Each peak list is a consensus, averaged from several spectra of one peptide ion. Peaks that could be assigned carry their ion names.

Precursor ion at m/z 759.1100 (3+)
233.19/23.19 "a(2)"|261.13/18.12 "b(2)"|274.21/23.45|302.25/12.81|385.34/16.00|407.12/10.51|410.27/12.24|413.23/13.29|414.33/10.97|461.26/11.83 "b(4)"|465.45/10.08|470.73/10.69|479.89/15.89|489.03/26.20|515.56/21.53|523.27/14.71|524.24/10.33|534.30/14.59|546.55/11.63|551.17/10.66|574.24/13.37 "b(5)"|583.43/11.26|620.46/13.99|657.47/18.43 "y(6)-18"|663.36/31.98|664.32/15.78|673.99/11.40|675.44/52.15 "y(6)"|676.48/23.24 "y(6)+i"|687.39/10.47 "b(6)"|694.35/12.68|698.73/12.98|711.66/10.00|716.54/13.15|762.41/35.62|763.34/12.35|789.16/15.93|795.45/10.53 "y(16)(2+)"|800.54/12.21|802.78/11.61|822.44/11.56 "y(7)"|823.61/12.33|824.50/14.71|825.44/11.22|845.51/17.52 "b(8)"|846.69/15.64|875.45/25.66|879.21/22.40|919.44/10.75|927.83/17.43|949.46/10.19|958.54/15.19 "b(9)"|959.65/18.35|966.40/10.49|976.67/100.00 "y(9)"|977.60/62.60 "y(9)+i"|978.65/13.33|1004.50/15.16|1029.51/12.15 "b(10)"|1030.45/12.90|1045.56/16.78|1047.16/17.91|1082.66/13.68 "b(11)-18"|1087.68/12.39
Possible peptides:
* IFAELLTGLAAAQPGFPL[+6.0201]AQLK [99%]
Modifications: a heavy SILAC label on L18
Formula: C102[13C]6H173N25O28
Monoisotopic mass: 2274.3083 Da
Share of listed intensity explained: 36%
Bond coverage: 10 of 21
From protein: Bifunctional aspartokinase/homoserine dehydrogenase 1 (thrA, P00561)
Organism: Escherichia coli

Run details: Organism(s): Escherichia coli. Fragmentation was carried out by HCD. MS2 resolution: low (0.5 m/z tolerance).